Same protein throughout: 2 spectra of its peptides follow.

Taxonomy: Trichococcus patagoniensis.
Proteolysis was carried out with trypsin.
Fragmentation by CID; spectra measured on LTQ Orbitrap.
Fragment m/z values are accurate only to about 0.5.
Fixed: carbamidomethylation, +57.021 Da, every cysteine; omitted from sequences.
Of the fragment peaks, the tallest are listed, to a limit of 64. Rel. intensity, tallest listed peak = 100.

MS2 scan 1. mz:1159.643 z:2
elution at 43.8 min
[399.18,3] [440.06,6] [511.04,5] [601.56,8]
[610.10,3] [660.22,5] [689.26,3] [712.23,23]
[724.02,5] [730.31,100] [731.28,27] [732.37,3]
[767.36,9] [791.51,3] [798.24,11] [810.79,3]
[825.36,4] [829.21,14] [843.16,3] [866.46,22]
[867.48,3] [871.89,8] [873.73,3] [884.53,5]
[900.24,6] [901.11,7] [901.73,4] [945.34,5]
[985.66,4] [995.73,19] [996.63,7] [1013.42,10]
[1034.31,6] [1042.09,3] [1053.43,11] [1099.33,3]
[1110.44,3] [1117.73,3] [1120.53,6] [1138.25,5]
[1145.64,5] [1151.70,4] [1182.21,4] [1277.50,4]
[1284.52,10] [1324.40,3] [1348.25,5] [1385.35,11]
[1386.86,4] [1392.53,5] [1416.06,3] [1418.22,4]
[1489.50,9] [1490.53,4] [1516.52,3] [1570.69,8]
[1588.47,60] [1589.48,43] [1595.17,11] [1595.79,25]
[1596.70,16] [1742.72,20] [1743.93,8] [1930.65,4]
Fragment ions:
y8-H2O 712.23
y8 730.31
y8 iso1 731.28
y18++ 798.24
y9 829.21
y19++ or b18++ 871.89
y10 900.24
y20++ 945.34
y21++ 995.73
b21-H2O++ 1013.42
b9 1034.31
y22++ 1053.43
y13 1099.33
y15 1284.52
y16 1385.35
b15 1489.50
b15 iso1 1490.53
b16-H2O 1570.69
b16 1588.47
b16 iso1 1589.48
y18 1595.79
y18 iso1 1596.70
y19 or b18 1742.72
Proposed sequence: VIDTFFPITKGGAAAVPGPFGAGK
Confidence: confident, 99%
Close rivals: none

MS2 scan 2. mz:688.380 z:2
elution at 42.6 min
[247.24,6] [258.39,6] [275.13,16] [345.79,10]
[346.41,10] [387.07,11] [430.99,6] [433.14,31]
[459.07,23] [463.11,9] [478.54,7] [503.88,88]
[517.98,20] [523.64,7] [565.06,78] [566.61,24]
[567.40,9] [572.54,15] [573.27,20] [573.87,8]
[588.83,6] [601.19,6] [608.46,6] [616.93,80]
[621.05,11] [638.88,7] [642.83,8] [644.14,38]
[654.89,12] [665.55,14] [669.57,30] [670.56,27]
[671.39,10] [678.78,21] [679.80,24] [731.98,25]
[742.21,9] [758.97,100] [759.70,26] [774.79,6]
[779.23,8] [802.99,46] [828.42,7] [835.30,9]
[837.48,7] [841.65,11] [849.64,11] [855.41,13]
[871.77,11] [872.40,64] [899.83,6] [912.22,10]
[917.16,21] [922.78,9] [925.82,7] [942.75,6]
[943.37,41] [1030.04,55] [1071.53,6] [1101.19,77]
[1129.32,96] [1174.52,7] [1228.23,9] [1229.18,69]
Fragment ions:
y2 275.13
y3 345.79
b3 433.14
y4 459.07
y9-H2O++ 463.11
b4 503.88
y10++ 565.06
y5 573.27
b5 616.93
y11++ 638.88
y6 644.14
b6 731.98
y7 758.97
b7 802.99
y8 872.40
b8 917.16
y9 943.37
b9 1030.04
b10 1101.19
y10 1129.32
b11 1229.18
Proposed sequence: VFWALDANLAQK
Confidence: confident, 99%
Close rivals: none

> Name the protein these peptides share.
V-type ATP synthase alpha chain (atpA, A0A2T5IRF4).

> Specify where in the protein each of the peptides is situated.
VIDTFFPITKGGAAAVPGPFGAGK (215-238), VFWALDANLAQK (411-422).

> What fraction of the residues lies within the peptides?
Out of 594 residues, 36; that is 6%.